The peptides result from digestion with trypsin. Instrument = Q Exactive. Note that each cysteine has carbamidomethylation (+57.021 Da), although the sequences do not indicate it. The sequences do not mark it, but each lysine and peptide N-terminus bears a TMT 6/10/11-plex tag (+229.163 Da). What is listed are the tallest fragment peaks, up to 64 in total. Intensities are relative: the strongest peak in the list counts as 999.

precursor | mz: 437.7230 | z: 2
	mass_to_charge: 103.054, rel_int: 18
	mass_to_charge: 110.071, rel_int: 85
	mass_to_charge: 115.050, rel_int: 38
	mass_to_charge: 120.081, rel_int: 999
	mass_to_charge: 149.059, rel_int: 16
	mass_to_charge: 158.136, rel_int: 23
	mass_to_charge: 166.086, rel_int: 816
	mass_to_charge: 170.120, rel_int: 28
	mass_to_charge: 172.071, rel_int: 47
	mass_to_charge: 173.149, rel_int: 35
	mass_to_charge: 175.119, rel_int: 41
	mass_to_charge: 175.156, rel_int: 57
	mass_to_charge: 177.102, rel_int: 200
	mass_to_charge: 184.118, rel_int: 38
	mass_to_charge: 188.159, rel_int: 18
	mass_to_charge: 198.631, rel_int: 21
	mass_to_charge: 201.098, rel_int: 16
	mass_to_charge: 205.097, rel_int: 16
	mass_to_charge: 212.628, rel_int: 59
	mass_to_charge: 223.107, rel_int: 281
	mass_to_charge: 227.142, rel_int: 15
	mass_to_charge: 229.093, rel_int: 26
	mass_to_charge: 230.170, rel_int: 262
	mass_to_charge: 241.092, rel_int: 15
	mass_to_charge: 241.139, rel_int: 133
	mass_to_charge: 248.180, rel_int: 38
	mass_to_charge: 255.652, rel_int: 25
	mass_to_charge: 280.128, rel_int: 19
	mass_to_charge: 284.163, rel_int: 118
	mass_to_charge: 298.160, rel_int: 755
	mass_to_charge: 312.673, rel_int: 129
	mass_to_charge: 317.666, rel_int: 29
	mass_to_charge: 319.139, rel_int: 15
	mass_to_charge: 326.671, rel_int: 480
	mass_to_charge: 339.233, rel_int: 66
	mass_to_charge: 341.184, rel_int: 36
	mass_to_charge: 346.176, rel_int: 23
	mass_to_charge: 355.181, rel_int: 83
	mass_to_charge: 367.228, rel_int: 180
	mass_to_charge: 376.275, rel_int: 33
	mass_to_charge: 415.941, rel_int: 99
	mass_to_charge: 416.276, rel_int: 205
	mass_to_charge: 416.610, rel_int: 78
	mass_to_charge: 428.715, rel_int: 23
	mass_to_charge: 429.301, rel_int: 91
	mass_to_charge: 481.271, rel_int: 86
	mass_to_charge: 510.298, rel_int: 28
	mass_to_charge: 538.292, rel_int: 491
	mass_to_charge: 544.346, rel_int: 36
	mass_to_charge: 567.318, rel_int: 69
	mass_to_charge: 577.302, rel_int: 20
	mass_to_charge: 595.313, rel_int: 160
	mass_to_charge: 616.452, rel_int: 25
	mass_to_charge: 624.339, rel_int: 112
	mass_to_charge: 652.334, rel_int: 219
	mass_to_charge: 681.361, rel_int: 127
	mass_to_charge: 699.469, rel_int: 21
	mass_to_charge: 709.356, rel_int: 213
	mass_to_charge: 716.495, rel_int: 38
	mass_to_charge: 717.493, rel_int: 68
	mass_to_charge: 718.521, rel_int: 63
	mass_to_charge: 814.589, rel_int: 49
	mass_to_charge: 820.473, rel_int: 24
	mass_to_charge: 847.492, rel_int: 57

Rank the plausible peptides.
HGGGGGGF
Est. probability: 98%
Also possible: none close

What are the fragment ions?
imm F at 120.081, y1 at 166.086, b5++ at 298.160, b4 at 538.292, b6++ at 326.671, y2 at 223.107, intact tag at 230.170, b6 at 652.334, b7 at 709.356, b1 at 367.228, b5 at 595.313, a7 at 681.361, a6 at 624.339, b3 at 481.271, imm H at 110.071, b7++ at 355.181, a5 at 567.318, a1 at 339.233, int. GGG at 172.071, int. GG at 115.050, b6-H2O++ at 317.666, a4 at 510.298, int. GGGG at 229.093, b7-H2O++ at 346.176, prec-H2O++ at 428.715, b5-H2O at 577.302, y3 at 280.128, y2-H2O at 205.097, y4-H2O at 319.139

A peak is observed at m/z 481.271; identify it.
Ion: b3. m/z: 481.271. Corresponds to the first 3 residues (HGG), charge 1+.

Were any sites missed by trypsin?
It has none.